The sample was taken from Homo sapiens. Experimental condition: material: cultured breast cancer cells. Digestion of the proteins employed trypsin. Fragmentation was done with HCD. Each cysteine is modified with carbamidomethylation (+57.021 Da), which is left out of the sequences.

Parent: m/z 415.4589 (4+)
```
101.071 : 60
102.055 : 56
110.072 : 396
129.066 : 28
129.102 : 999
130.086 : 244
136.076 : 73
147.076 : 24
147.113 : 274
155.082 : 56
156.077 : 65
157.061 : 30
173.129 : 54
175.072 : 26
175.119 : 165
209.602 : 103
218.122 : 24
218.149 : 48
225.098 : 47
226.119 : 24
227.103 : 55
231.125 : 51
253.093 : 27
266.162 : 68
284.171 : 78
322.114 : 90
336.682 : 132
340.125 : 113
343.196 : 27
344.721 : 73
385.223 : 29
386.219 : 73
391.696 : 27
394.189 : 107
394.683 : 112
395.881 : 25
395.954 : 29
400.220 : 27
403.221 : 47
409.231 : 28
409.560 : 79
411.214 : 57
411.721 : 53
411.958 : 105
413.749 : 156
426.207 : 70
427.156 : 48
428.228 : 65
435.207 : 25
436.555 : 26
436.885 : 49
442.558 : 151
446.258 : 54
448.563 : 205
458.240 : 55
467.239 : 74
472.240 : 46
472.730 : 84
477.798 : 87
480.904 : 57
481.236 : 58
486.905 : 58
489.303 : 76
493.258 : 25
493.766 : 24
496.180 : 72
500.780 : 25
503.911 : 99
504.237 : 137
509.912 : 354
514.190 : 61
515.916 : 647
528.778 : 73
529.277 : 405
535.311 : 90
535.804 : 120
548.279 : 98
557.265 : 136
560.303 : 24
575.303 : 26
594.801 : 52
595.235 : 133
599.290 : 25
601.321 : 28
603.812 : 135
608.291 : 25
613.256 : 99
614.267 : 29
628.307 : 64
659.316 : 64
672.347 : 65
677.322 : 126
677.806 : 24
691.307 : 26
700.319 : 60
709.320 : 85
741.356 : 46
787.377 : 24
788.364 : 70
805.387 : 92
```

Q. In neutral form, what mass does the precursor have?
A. Subtract 1.00728 from the m/z and multiply the result by 4: 1657.806 Da.

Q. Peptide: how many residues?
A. 14 residues long.

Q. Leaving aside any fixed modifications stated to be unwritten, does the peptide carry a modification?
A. None.

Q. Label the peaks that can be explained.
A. 101.071 [imm Q], 102.055 [imm E], 110.072 [imm H], 129.102 [y1-H2O], 130.086 [y1-NH3], 136.076 [imm Y], 147.113 [y1], 173.129 [a2], 266.162 [y2-H2O], 284.171 [y2], 322.114 [internal SDH-H2O], 340.125 [internal SDH], 385.223 [y3], 394.189 [y6-H2O^2+], 394.683 [y6-NH3^2+], 427.156 [internal SDHS], 435.207 [b4-H2O], 448.563 [y11^3+], 458.240 [y7-H2O^2+], 467.239 [y7^2+], 486.905 [y12^3+], 515.916 [y13^3+], 548.279 [y4], 560.303 [y9^2+], 594.801 [y10-H2O^2+], 603.812 [y10^2+], 659.316 [y5-H2O], 672.347 [y11^2+], 677.322 [y5], 787.377 [y6-H2O], 788.364 [y6-NH3], 805.387 [y6]

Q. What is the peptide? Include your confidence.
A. ISDHSSVKQEYTHK (0.99)

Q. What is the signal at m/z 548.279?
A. That's y4 at m/z 548.279, in other words the last 4 residues (YTHK), charge 1+.

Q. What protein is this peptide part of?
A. Cyclin-T2 (CCNT2, O60583), residues 400 to 413.

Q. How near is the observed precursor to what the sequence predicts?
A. The deviation from the calculated m/z of 415.4588 is +0.3 ppm.